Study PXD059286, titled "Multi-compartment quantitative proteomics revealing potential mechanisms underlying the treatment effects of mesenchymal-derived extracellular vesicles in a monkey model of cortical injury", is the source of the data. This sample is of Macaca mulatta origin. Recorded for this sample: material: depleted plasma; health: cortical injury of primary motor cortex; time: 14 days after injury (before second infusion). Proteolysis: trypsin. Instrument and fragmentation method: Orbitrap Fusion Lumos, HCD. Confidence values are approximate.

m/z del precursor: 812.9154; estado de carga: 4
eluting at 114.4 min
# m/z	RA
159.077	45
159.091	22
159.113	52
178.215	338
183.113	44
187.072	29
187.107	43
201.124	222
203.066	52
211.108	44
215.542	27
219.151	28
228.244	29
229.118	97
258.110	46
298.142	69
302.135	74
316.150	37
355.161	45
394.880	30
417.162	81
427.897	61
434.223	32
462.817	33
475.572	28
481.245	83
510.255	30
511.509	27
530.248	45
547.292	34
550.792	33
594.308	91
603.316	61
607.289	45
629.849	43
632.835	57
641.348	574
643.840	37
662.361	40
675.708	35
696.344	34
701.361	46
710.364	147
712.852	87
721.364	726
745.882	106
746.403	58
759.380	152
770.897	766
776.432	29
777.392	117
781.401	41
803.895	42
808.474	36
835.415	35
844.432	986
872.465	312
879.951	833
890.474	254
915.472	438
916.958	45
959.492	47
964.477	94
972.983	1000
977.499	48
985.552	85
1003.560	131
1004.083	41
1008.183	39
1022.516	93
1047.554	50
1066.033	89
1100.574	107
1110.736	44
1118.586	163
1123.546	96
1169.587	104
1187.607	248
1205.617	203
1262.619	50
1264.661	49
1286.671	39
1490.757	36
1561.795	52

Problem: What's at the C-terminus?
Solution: Arginine, i.e. R.

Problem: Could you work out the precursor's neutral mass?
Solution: Evaluating 4 × (m/z − 1.00728) gives 3247.632 Da.

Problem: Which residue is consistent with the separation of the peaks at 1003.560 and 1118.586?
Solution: Gap 115.026: aspartate (D), residue mass 115.027.

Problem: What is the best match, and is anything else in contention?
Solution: EVGSPHGIILDSVDAAFVC(cam)PGSSRLHIMAGR
Conf.: 0.98
Other contenders: none in contention

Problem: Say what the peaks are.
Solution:
159.077  internal-DA-CO
159.113  internal-SV-CO
187.072  internal-DA
187.107  internal-SV
201.124  a2
203.066  internal-DS
211.108  b2-H2O
229.118  b2
258.110  internal-DAA
298.142  internal-LDS-H2O
302.135  internal-DSV
316.150  internal-LDS
355.161  b4-H2O
417.162  internal-DSVD
427.897  y12+++
434.223  y4
481.245  y13+++
550.792  b11-H2O++
594.308  b12-H2O++
603.316  b12++
607.289  b6
632.835  y12-NH3++
641.348  y12++
643.840  b13-H2O++
701.361  b14-H2O++
710.364  b14++
712.852  y13-NH3++
721.364  y13++
745.882  b15++
759.380  b8-H2O
770.897  y14++
777.392  b8
781.401  b16++
844.432  y15++
872.465  b9-H2O
879.951  y16++
890.474  b9
915.472  y17++
959.492  y27+++
964.477  y18-NH3++
972.983  y18++
985.552  b10-H2O
1003.560  b10
1022.516  y19++
1066.033  y20++
1100.574  b11-H2O
1118.586  b11
1123.546  y21++
1187.607  b12-H2O
1205.617  b12
1264.661  y12-NH3
1286.671  b13-H2O
1490.757  b15
1561.795  b16

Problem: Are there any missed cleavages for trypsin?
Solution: The number of missed sites is 1: after R24.

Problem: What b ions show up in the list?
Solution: b2, b6, b8, b9, b10, b11, b12, b14, b15 and b16.